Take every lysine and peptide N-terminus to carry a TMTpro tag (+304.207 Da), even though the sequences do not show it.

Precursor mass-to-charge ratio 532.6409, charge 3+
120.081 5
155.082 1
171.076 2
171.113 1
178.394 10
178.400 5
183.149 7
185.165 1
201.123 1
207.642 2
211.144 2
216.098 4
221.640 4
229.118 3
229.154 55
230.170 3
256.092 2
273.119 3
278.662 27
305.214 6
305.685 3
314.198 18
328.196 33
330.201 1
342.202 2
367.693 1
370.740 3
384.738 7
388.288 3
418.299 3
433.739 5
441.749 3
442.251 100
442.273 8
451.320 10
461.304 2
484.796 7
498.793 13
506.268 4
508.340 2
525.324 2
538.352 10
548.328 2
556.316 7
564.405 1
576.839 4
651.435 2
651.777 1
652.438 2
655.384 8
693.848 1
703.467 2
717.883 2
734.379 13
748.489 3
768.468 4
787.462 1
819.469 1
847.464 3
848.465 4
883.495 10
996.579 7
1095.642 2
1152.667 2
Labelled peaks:
y2: 229.154
y3: 330.201
b1: 442.273
b1^2: 221.640
b2: 556.316
b2^2: 278.662
b3: 655.384
b3^2: 328.196
b4: 768.468
b4^2: 384.738
b5: 883.495
b5^2: 442.251
b6: 996.579
b6^2: 498.793
b7: 1095.642
b7^2: 548.328
b8: 1152.667
b8^2: 576.839
y2-H2O: 211.144
b5-NH3^2: 433.739
int(ID-CO): 201.123
int(NT): 216.098
int(ID): 229.118
int(GNT): 273.119
int(IDL): 342.202
tag ion: 305.214
Candidate: HNVIDLVGNTPL (99%)
Elemental formula: C65[13C]7H119N17[15N]2O21; Theoretical neutral mass: 1594.9003 Da; Precursor mass error: +0.3 ppm; Intensity explained: 68%; Observed mass: 1594.901 Da

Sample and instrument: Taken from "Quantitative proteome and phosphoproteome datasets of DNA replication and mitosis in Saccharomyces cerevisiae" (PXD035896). The sample was obtained from Saccharomyces cerevisiae. Conditions of this sample: strain: W303; material: cells; genotype: wild type; medium: YEPD (yeast extract, peptone, glucose); method: TMT isobaric labelling. Digest: trypsin. The fragmentation method was HCD.